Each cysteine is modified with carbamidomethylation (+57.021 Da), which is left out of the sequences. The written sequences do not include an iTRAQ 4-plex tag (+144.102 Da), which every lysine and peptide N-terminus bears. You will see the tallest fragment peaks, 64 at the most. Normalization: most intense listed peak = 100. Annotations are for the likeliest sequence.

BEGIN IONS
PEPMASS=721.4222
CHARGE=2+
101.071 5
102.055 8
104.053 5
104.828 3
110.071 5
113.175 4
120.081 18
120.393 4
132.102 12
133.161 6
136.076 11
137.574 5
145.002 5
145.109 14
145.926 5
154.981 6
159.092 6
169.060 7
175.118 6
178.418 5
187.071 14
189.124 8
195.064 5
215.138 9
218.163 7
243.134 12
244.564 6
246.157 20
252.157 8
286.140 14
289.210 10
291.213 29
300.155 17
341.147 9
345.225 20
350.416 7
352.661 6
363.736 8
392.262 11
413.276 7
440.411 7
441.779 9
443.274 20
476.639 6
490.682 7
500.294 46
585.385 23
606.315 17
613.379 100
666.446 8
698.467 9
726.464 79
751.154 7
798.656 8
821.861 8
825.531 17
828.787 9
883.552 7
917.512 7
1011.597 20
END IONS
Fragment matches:
132.102  y1
189.124  y2
443.274  b3
500.294  b4
613.379  b5
726.464  b6
825.531  b7
1011.597  b9
300.155  y3-H2O
585.385  a5
698.467  a6
169.060  GE-H2O internal
187.071  GE internal
215.138  EI-CO internal
243.134  EI internal
286.140  VGE internal
101.071  imm. Q
102.055  imm. E
145.109  intact tag
Putative peptide: AVQGLIVGEIEGL [almost certain, 99%]
Formula: C62[13C]3H112N15[15N]O20; Monoisotopic mass: 1440.8310 Da; Intensity explained: 56%; Cleavages seen: 8 of 12; From protein: HDGF like 1 (Hdgfl1, Q2VPR5); Location: 271-283; Taxon: Mus musculus; Residues whose order the peaks leave open: A1-Q3, G8-E9, I10-E11

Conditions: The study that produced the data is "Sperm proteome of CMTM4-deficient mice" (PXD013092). organism=Mus musculus. The proteins were cleaved with trypsin. What were the spectra measured on? Q Exactive.